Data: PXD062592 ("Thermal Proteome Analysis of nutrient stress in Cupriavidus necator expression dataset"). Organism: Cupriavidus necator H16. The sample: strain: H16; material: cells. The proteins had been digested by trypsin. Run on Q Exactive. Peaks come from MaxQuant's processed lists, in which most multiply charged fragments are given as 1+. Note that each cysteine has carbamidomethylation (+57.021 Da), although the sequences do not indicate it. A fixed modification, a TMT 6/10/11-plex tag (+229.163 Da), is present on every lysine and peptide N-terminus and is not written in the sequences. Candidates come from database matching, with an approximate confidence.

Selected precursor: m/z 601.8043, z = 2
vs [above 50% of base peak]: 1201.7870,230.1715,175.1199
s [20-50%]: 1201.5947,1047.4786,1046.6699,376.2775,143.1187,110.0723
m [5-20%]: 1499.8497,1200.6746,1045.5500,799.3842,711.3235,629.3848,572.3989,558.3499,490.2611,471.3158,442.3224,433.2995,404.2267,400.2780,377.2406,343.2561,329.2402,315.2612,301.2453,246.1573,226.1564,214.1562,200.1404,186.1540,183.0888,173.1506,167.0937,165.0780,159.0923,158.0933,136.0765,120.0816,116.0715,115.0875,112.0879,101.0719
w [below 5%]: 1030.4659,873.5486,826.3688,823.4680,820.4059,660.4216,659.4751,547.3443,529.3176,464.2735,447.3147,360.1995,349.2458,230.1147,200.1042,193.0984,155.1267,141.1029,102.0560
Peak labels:
101.07,Imm-Q
112.09,Imm-R-NH3
120.08,Imm-F
136.08,Imm-Y
158.09,y1-NH3
175.12,y1
230.17,intact tag
349.25,a1
377.24,b1
404.23,y3
464.27,b2
799.38,b5
826.37,y7
Best candidate: FSYGDTQR
Match probability: 90%
PTMs: only the fixed ones; Formula: C50[13C]4H80N13[15N]O17; Precursor error: +0.8 ppm; Intensity explained: 32%; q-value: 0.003; Taxon: Cupriavidus necator; Cleavage: one end was not made by the enzyme; Residues the ladder does not order: Y3-D5, T6-Q7